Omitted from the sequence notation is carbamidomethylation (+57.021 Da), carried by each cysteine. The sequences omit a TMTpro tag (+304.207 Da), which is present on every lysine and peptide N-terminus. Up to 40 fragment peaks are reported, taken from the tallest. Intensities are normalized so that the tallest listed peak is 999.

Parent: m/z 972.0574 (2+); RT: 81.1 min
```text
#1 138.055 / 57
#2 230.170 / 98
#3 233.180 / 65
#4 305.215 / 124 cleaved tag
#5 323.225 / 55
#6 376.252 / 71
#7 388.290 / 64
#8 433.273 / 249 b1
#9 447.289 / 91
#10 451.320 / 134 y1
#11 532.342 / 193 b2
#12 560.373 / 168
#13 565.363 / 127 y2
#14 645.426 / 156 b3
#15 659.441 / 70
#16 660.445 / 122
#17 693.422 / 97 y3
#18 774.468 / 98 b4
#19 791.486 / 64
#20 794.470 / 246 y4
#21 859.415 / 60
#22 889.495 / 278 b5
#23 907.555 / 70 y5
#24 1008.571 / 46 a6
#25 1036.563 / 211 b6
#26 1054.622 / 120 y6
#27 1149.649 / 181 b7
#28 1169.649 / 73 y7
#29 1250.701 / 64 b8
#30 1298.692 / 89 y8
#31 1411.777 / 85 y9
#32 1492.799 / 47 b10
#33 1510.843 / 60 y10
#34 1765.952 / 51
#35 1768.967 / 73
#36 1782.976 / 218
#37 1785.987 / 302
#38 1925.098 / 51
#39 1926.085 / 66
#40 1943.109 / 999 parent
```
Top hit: QVIEDFITQNK
Chance of being right: 0.99
Not ruled out: none
Modified residues: only the fixed ones
Formula: C75[13C]14H145N17[15N]4O26
Calculated mass: 1942.1021 Da
Intensity explained: 68%
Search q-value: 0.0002
Protein match: DnaJ homolog subfamily C member 16 (Dnajc16, Q5FVM7)
Location: 345-355
Species: Rattus norvegicus

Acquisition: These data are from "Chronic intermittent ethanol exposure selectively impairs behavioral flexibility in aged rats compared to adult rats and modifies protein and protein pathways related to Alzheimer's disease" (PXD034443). The sample derives from Rattus norvegicus. Experimental condition: material: hippocampus; time: aged (70 weeks old at start); tmt mix: ethanol gavage and water gavage rats; fraction: 8. The protease used was trypsin. The instrument was Q Exactive HF.